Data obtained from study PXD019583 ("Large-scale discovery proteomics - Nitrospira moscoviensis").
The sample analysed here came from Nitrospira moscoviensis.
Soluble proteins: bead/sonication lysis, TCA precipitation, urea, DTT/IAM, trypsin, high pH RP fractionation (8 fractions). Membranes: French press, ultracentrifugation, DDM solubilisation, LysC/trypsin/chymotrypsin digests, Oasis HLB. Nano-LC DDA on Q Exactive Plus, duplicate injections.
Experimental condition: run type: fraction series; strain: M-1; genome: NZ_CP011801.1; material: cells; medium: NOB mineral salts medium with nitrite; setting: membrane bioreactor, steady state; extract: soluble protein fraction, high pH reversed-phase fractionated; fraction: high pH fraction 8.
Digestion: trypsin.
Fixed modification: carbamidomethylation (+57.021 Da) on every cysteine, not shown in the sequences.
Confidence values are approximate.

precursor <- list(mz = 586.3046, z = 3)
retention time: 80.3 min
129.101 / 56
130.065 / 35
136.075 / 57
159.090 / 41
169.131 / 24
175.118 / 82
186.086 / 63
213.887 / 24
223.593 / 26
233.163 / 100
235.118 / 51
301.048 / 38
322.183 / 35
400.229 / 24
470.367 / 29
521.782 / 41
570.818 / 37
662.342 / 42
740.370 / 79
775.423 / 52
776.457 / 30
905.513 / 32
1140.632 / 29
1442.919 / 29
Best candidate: FLQDNPHELDLLFR (highly likely)
Modifications: none | Formula: C81H121N21O23 | Mass error: -1.4 ppm | Explained intensity: 27% | Bonds covered: 4 of 13 | Protein match: protein-glutamate O-methyltransferase (NITMOv2_3903, A0A0K2GH53) | Measured neutral mass: 1755.892 Da | Order not shown by the fragments: F1-P6, H7-E8, L9-L12
Fragment annotation: 175.118 is y1 | 233.163 is a2 | 322.183 is y2 | 521.782 is y8++ | 776.457 is y6